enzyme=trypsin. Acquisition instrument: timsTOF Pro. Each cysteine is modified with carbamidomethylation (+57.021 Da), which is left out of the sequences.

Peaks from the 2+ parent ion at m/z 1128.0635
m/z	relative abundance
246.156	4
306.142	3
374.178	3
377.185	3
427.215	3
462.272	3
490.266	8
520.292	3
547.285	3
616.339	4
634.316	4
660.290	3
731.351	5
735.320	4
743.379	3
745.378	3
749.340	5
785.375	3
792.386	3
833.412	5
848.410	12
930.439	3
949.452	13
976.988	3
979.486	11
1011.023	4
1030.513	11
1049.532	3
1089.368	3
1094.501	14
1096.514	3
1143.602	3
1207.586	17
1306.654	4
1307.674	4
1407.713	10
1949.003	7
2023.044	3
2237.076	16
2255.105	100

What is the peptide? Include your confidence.
AYAALGSDVTVLDFTDEQIAR
Confidence: 0.99
Other possibilities: -

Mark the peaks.
246.156 y2 | 616.339 y5 | 731.351 y6 | 979.486 y8 | 1094.501 y9 | 1207.586 y10 | 1306.654 y11 | 1407.713 y12 | 1011.023 y19++ | 306.142 b3 | 377.185 b4 | 490.266 b5 | 547.285 b6 | 634.316 b7 | 749.340 b8 | 848.410 b9 | 949.452 b10 | 745.378 y13-NH3++ | 1030.513 b11-H2O | 1143.602 b12-H2O | 462.272 a5 | 2255.105 prec

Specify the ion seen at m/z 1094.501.
The annotation at m/z 1094.501 is y9, which stands for the last 9 residues (DFTDEQIAR), charge 1+.

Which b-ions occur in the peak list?
b3, b4, b5, b6, b7, b8, b9 and b10.